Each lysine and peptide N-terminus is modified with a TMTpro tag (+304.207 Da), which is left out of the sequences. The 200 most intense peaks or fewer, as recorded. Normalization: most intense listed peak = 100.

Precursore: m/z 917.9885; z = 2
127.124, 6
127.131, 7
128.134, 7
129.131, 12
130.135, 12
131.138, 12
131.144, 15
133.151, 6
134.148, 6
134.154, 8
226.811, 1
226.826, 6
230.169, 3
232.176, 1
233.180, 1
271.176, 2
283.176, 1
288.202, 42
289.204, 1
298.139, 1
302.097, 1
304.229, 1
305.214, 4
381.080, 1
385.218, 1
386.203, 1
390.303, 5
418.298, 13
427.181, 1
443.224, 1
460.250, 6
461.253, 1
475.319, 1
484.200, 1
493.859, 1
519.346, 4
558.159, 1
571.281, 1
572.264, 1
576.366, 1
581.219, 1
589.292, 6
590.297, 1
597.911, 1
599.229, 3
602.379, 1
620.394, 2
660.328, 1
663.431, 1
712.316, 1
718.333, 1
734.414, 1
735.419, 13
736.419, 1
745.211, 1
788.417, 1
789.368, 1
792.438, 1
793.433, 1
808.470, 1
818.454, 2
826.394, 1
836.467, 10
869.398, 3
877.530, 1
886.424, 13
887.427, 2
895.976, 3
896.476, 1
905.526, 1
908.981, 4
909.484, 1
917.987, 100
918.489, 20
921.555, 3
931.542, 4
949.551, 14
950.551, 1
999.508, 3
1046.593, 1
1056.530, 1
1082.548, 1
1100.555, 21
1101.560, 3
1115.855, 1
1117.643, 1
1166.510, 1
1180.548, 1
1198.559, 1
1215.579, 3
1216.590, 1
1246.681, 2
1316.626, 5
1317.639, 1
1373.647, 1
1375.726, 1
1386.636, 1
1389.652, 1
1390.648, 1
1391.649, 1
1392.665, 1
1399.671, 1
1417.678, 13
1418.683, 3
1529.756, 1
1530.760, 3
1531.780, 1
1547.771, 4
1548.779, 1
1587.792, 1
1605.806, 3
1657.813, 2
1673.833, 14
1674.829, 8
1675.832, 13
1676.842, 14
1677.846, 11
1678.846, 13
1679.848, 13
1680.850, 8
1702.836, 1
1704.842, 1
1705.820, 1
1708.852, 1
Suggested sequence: LTTDTLPAEEGDLR (prob. 99%)
Monoisotopic mass: 1833.9645 Da | Precursor mass error: -1.1 ppm | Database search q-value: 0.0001 | Residues the ladder does not order: G11-D12, L13-R14
Peak assignments: 127.124 is reporter, 127.131 is reporter, 128.134 is reporter, 129.131 is reporter, 130.135 is reporter, 131.138 is reporter, 131.144 is reporter, 133.151 is reporter, 134.148 is reporter, 134.154 is reporter, 271.176 is y2-NH3, 288.202 is y2, 289.204 is y2 isotope, 298.139 is int PAE, 302.097 is int EGD, 305.214 is intact tag, 385.218 is y3-H2O, 386.203 is y3-NH3, 390.303 is a1, 418.298 is b1, 427.181 is int PAEE, 443.224 is y4-NH3, 460.250 is y4, 461.253 is y4 isotope, 484.200 is int PAEEG, 519.346 is b2, 571.281 is y5-H2O, 572.264 is y5-NH3, 589.292 is y5, 590.297 is y5 isotope, 599.229 is int PAEEGD, 602.379 is b3-H2O, 620.394 is b3, 718.333 is y6, 735.419 is b4, 736.419 is b4 isotope, 789.368 is y7, 808.470 is a5, 818.454 is b5-H2O, 836.467 is b5, 869.398 is y8-NH3, 886.424 is y8, 887.427 is y8 isotope, 908.981 is parent-H2O++, 909.484 is parent-H2O++ isotope, 917.987 is parent++, 918.489 is parent++ isotope, 921.555 is a6, 931.542 is b6-H2O, 949.551 is b6, 950.551 is b6 isotope, 999.508 is y9, 1082.548 is y10-H2O, 1100.555 is y10, 1101.560 is y10 isotope, 1117.643 is b8, 1198.559 is y11-NH3, 1215.579 is y11, 1216.590 is y11 isotope, 1246.681 is b9, 1316.626 is y12, 1317.639 is y12 isotope, 1375.726 is b10, 1399.671 is y13-H2O, 1417.678 is y13, 1418.683 is y13 isotope, 1529.756 is b12-H2O, 1547.771 is b12, 1548.779 is b12 isotope

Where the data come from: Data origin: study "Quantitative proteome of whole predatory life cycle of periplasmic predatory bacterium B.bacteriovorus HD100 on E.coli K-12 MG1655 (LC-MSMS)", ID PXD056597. Source species: Bdellovibrio bacteriovorus HD100. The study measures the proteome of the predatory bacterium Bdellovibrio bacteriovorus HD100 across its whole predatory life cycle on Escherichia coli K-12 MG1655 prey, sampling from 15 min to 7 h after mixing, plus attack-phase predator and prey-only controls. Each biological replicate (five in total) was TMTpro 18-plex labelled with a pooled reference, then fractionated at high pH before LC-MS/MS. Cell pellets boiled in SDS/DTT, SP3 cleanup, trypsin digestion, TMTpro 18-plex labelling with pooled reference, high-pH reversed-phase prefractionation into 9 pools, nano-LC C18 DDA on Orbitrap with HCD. Conditions of this sample: strain: HD100 and K-12 MG1655; material: cell pellet; genotype: wild type; medium: Ca/HEPES buffer. Enzyme: trypsin. These spectra were measured on Orbitrap Fusion Lumos.